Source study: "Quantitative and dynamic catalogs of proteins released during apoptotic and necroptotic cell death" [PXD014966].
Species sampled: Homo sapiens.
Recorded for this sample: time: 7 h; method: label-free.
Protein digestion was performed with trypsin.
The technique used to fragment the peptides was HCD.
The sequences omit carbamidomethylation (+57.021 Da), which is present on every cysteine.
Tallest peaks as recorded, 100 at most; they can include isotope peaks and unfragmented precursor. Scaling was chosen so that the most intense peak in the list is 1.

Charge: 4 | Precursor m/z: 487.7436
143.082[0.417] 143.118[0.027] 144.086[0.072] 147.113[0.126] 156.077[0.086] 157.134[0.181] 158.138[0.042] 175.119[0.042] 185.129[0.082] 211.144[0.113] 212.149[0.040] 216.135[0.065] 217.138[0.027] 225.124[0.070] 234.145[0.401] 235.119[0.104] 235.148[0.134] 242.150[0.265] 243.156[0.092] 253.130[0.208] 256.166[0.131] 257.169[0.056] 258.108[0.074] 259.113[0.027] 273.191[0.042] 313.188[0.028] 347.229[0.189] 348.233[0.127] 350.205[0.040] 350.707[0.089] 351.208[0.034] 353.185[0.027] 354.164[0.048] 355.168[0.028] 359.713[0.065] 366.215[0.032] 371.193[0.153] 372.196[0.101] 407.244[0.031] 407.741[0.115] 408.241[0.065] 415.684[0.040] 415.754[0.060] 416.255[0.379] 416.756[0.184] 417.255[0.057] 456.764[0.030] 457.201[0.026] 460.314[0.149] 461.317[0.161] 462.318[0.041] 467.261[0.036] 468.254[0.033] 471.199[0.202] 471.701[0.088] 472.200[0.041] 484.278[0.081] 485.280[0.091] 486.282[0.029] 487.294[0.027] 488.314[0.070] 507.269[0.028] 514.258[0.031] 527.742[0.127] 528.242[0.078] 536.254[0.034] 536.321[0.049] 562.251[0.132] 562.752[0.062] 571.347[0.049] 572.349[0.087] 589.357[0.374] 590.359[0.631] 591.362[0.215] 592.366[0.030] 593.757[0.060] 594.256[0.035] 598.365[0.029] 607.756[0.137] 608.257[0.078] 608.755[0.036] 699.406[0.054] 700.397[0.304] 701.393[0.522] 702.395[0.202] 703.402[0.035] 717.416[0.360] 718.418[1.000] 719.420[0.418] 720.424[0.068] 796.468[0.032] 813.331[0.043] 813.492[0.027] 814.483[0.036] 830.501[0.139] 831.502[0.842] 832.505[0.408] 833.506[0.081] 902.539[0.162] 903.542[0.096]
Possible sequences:
* RTCEEHQLCVVAVLPH: probable
Mods: only the fixed ones
Matched intensity: 10%
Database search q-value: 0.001
Source protein: Protein disulfide-isomerase A6 (PDIA6, Q15084)
Protein positions: 289-304
Order taken from the database: R1-H6, A12-V13
Explained peaks:
253.130  y2
471.199  b7 2+
607.756  b9 2+
527.742  b8 2+
235.119  y2-H2O
471.701  b7 2+ iso1
156.077  y1
528.242  b8 2+ iso1
608.257  b9 2+ iso1
536.321  y5
813.331  b6
472.200  b7 2+ iso2
608.755  b9 2+ iso2
366.215  y3